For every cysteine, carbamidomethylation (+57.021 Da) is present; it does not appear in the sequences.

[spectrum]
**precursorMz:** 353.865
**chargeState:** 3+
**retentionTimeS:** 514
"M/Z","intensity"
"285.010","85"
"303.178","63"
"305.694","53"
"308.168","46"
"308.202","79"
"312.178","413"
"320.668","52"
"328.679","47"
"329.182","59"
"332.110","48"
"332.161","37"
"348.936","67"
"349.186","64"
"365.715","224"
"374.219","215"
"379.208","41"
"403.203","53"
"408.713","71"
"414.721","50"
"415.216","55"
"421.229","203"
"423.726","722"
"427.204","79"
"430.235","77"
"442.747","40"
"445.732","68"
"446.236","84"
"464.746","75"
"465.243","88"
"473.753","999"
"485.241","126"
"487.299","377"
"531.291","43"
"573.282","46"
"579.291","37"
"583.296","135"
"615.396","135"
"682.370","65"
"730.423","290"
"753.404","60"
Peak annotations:
473.753 → y8^2
487.299 → y4
730.423 → y6
365.715 → y6^2
374.219 → y3
421.229 → y7-18^2
615.396 → y5
465.243 → y8-17^2
308.202 → y5^2
430.235 → y7^2
464.746 → y8-18^2
332.110 → internal SED
Top hit: ISEDKLQAR
Confidence in the match: 99%
Not ruled out: none in contention
Elemental formula: C44H78N14O16 | Monoisotopic mass: 1058.5720 Da | Cleavages seen: 6 of 8 | Observed mass: 1058.573 Da | Peptide ends: one end was not made by the enzyme | Residues the ladder does not order: Q7-R9

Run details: The specimen is from Myxococcus xanthus DK 1622. Recorded for this sample: strain: DK1622 background; material: cells. Digestion: trypsin. MS instrument: Orbitrap Exploris 480 | fragmentation: HCD.